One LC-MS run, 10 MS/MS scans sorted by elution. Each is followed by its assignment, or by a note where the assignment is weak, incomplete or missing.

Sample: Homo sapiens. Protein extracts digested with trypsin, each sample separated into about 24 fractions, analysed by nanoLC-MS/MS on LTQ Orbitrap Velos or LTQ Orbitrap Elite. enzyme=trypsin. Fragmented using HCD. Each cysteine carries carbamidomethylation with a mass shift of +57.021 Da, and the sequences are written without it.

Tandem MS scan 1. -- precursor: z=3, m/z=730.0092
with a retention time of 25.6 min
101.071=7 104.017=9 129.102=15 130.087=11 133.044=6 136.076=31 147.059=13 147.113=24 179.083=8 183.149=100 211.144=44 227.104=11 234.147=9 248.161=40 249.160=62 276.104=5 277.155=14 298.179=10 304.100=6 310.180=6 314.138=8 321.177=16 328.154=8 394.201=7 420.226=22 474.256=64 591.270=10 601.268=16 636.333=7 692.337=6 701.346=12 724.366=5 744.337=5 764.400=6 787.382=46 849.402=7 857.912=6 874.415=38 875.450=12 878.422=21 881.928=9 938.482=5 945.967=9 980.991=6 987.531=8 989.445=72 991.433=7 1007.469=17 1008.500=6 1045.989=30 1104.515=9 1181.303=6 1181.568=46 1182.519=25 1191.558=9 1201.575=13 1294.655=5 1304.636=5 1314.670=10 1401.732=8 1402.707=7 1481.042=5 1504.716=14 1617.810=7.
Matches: {"PLSQQERDSCISPSEPETK": "99%"}
Modifications: only the fixed ones | Order not fixed by the main ion series: Q4-R7, D8-C10, P13-E15, P16-E17
Matched peaks:
101.071  immonium Q
129.102  y1-H2O
130.087  y1-NH3
133.044  immonium C(cam)
147.113  y1
183.149  a2
211.144  b2
227.104  internal EP
248.161  y2
298.179  b3
420.226  b7 2+
474.256  y4
601.268  b10 2+
744.337  y13-H2O 2+
787.382  y7
874.415  y8
989.445  y17 2+
1045.989  y18 2+

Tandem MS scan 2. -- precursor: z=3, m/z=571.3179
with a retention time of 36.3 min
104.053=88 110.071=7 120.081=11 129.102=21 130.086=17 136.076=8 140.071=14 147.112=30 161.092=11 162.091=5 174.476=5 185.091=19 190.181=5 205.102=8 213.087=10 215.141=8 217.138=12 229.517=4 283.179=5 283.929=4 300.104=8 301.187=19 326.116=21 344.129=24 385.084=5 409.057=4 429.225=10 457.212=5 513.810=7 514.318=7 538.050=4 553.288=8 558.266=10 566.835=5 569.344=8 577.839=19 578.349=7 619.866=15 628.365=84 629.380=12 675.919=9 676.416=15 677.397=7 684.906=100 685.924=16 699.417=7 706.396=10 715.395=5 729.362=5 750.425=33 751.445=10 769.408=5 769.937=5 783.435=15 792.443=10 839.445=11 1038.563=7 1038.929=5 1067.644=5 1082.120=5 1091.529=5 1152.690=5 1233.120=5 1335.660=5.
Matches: {"(pyro)-QTMLTQSVRRVQPGK": "90%"}
Modifications: cyclisation to pyroglutamate on the N-terminus | Order not fixed by the main ion series: Q1-T2, S7-Q12, P13-G14
Matched peaks:
104.053  immonium M
129.102  y1-H2O
130.086  y1-NH3
147.112  y1
185.091  a2
213.087  b2
215.141  internal LT
301.187  y3
326.116  b3-H2O
344.129  b3
457.212  b4
513.810  y9 2+
558.266  b5
577.839  y10 2+
628.365  y11 2+
684.906  y12 2+
750.425  y13 2+
792.443  y14-NH3 2+

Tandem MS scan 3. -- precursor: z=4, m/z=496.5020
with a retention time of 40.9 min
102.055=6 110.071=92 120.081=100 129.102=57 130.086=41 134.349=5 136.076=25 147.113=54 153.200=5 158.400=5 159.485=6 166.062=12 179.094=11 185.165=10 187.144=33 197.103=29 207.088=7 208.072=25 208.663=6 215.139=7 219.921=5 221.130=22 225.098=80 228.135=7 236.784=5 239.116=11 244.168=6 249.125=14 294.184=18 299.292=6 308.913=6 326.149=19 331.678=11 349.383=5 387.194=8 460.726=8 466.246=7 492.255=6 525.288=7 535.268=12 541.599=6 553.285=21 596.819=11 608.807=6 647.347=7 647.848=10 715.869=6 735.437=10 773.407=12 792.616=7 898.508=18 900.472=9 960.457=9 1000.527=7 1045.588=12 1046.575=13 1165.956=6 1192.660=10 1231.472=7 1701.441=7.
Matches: {"SHTLNHTFFYGREVFK": "90%"}
Modifications: none | Order not fixed by the main ion series: S1-H2, L4-N5, F8-V14
Matched peaks:
102.055  immonium E
110.071  immonium H
120.081  immonium F
129.102  y1-H2O
130.086  y1-NH3
136.076  immonium Y
147.113  y1
187.144  internal TL-CO
197.103  a2
207.088  b2-H2O
215.139  internal TL
221.130  internal TF-CO
225.098  b2
228.135  internal LN
239.116  internal HT
249.125  internal TF
294.184  y2
326.149  b3
387.194  b7-H2O 2+
460.726  b8-H2O 2+
466.246  internal HTLN
492.255  p-NH3 4+
535.268  b5-H2O
553.285  y13 3+
596.819  y9 2+
647.347  y10 2+
647.848  y10 2+ isotope
715.869  y11 2+

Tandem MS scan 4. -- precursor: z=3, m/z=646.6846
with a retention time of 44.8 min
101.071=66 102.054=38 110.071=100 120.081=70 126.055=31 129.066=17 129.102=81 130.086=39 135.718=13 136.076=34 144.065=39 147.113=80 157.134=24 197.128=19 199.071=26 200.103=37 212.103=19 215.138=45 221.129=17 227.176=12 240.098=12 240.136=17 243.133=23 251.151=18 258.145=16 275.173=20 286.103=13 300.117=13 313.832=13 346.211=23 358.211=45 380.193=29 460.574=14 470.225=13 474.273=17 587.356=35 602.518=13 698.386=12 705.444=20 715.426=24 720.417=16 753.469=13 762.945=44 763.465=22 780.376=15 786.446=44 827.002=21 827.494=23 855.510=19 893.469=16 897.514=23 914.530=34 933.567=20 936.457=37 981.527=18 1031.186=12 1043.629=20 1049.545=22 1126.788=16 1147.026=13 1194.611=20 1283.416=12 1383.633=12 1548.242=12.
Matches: {"(ac)-ENQDIRLLQAQLQAQK": "99%"}
Modifications: acetylation on the N-terminus | Order not fixed by the main ion series: E1-N2, I5-Q9
Matched peaks:
101.071  immonium Q
102.054  immonium E
129.102  y1-H2O
130.086  y1-NH3
144.065  a1
147.113  y1
258.145  y2-NH3
275.173  y2
286.103  b2
346.211  y3
358.211  y6 2+
474.273  y4
587.356  y5
698.386  y6-NH3
705.444  y12 2+
715.426  y6
762.945  y13 2+
780.376  b6-H2O
786.446  y7
893.469  b7-H2O

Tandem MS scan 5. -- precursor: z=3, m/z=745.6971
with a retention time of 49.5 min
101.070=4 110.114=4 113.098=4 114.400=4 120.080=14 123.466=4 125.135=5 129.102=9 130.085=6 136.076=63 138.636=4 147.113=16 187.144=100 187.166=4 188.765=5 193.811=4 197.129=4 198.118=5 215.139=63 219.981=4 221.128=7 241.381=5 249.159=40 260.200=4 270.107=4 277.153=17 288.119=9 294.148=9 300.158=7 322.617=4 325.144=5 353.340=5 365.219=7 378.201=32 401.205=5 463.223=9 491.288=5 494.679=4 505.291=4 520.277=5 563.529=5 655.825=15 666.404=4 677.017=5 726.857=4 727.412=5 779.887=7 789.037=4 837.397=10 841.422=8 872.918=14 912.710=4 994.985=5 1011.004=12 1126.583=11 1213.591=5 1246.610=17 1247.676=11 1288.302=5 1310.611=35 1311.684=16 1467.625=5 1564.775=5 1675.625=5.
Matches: {"TLYLADTFPTNFRDSAGAM(ox)K": "90%"}
Modifications: oxidation on M19 | Order not fixed by the main ion series: T1-L2, D6-F8, P9-A18
Matched peaks:
120.080  immonium F
129.102  y1-H2O
130.085  y1-NH3
136.076  immonium Y
147.113  y1
187.144  a2
197.129  b2-H2O
215.139  b2
249.159  internal LY-CO
270.107  internal ADT-H2O
277.153  internal LY
288.119  internal ADT
294.148  y2
378.201  b3
401.205  internal LADT
491.288  b4
837.397  y15 2+
1246.610  y12-CH4SO
1310.611  y12

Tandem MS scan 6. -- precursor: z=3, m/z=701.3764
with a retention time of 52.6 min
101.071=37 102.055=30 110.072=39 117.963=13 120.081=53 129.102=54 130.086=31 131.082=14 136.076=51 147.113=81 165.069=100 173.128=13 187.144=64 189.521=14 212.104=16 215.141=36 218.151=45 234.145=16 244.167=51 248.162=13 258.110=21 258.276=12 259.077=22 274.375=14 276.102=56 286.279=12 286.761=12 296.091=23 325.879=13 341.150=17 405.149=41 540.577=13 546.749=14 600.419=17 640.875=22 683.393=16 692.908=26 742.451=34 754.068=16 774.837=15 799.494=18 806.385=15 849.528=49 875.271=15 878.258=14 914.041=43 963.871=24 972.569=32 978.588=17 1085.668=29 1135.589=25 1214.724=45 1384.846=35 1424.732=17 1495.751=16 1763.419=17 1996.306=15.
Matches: {"M(ox)QETLVGLELENERLLAK": "90%"}
Modifications: oxidation on M1 | Order not fixed by the main ion series: M1-Q2, T4-E13, R14-L16
Matched peaks:
101.071  immonium Q
102.055  immonium E
129.102  y1-H2O
130.086  y1-NH3
147.113  y1
212.104  b2-CH4SO
218.151  y2
259.077  b2-NH3
276.102  b2
405.149  b3
600.419  y5

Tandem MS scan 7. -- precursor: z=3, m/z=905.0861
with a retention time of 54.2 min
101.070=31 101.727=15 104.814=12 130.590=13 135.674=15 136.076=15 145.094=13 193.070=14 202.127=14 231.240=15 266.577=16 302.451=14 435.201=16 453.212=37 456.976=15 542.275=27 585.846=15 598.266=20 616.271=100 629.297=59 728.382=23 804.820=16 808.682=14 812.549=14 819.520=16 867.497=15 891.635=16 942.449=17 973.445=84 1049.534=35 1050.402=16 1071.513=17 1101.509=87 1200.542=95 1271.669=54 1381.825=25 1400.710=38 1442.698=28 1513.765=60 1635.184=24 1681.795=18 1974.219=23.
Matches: {"(ac)-HSSVYPTQEELEAVQNMVSHTER": "90%"}
Modifications: acetylation on the N-terminus | Order not fixed by the main ion series: H1-V4, P6-Q8, L11-V14, N16-M17, H20-R23
Matched peaks:
101.070  immonium Q
136.076  immonium Y
435.201  b4-H2O
453.212  b4
542.275  y4
598.266  b5-H2O
616.271  b5
629.297  y5
728.382  y6
942.449  b8
973.445  y8
1101.509  y9
1200.542  b10
1513.765  y13

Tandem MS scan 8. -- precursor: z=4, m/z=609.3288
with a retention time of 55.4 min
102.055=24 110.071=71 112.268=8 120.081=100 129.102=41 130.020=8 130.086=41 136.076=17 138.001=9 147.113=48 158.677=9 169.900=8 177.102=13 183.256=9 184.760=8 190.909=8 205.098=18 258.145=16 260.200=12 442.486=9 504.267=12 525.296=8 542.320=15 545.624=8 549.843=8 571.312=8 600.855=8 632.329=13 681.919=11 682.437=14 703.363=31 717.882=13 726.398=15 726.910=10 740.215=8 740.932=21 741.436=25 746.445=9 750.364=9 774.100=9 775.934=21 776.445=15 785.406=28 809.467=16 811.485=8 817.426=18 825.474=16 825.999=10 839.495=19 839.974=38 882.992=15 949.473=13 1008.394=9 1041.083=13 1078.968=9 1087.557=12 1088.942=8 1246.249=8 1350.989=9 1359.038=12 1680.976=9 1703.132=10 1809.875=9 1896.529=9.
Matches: {"ASRNLQDVVERVLHNAQEVEK": "90%"}
Modifications: none | Order not fixed by the main ion series: A1-N15, E18-E20
Matched peaks:
102.055  immonium E
110.071  immonium H
129.102  y1-H2O
130.086  y1-NH3
147.113  y1
258.145  y2-H2O
504.267  y4
632.329  y5
703.363  y6
717.882  y12-NH3 2+

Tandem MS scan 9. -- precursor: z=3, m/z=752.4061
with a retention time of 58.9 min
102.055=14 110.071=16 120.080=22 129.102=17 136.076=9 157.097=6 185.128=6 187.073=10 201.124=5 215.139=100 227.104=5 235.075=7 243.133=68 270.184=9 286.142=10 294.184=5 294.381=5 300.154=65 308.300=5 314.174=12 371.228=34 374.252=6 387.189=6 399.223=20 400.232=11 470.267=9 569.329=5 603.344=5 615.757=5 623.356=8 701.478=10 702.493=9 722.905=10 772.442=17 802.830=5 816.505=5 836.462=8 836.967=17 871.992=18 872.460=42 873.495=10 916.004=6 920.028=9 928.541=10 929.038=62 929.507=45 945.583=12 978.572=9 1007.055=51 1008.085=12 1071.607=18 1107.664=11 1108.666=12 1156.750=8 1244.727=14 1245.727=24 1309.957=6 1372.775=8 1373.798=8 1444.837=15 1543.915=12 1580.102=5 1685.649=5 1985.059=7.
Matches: {"LEGVLAEVAQ(deam)HYQDTLIRAK": "45%", "LEGVLAEVAQHYQ(deam)DTLIRAK": "45%"}
The fragments leave the site open.
Matched peaks (best match):
102.055  immonium E
110.071  immonium H
129.102  y1-H2O
136.076  immonium Y
201.124  y2-NH3
215.139  a2
243.133  b2
270.184  internal GVL
286.142  internal EGV
300.154  b3
314.174  internal LAE
371.228  a4
374.252  y3
399.223  b4
400.232  y7-NH3 2+
701.478  y6
816.505  y7
872.460  y15 2+
1007.055  y18 2+

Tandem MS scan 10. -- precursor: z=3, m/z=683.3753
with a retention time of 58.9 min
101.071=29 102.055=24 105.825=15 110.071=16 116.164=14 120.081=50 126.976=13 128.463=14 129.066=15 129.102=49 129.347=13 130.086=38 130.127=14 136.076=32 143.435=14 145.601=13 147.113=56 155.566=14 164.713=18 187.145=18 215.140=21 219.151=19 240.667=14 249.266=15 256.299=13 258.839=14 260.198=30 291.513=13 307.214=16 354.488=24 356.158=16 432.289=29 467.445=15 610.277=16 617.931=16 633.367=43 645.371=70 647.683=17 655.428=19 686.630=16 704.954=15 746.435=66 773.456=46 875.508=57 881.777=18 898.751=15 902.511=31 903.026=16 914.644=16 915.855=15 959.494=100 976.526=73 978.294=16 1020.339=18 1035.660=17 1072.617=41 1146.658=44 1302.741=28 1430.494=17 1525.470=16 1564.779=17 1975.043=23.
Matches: {"FRDLLQEGLTELNSTAIK": "99%"}
Modifications: none | Order not fixed by the main ion series: F1-L5, Q6-E7, T10-E11, N13-S14, T15-A16
Matched peaks:
101.071  immonium Q
102.055  immonium E
120.081  immonium F
129.102  y1-H2O
130.086  y1-NH3
147.113  y1
260.198  y2
432.289  y4
633.367  y6
645.371  b5
746.435  y7
959.494  b8
976.526  y9
1146.658  y11